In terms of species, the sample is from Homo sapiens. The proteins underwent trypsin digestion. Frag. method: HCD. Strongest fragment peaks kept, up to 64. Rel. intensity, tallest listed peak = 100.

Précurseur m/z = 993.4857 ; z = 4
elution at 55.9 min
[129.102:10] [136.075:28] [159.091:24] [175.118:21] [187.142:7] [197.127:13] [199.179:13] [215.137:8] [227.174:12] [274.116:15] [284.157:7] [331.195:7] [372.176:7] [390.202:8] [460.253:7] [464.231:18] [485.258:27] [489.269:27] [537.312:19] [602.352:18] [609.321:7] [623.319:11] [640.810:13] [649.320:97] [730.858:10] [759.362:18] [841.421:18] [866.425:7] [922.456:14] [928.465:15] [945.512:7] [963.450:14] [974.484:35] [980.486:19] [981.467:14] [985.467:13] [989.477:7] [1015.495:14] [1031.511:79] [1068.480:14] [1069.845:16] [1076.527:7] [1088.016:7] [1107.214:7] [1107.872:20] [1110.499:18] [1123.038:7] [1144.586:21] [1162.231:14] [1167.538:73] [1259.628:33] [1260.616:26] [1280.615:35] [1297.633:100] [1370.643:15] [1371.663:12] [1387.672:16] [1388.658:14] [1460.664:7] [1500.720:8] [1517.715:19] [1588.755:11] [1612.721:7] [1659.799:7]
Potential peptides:
1. LTSWYLNQAGGDLGHLASAAAAAAAAGYPGQQQNFHSVR selected as M+1 - 85%
Modified residues: none; Theoretical neutral mass: 3968.9306 Da; Protein: Forkhead box protein C1 (FOXC1, Q12948); Residues: 470-508; Measured neutral mass: 3969.914 Da (M+1 peak); Residues whose order the peaks leave open: L1-T2, S3-Y5, L6-N7, Q8-A24, P29-Q31, Q32-V38
Peak annotations: 136.08 imm(Y) | 159.09 imm(W) | 175.12 y1 | 187.14 a2 | 197.13 b2-H2O | 215.14 b2 | 274.12 SW internal | 284.16 b3-H2O | 640.81 y11-NH3++ | 649.32 y11++ | 730.86 y12++ | 759.36 y13++ | 989.48 b8-NH3 | 1015.50 y8 | 1031.51 y32+++ | 1076.53 b22-NH3++ | 1107.21 y34+++ | 1280.62 y11-NH3 | 1297.63 y11 | 1517.72 y13 | 1588.76 y14 | 1659.80 y15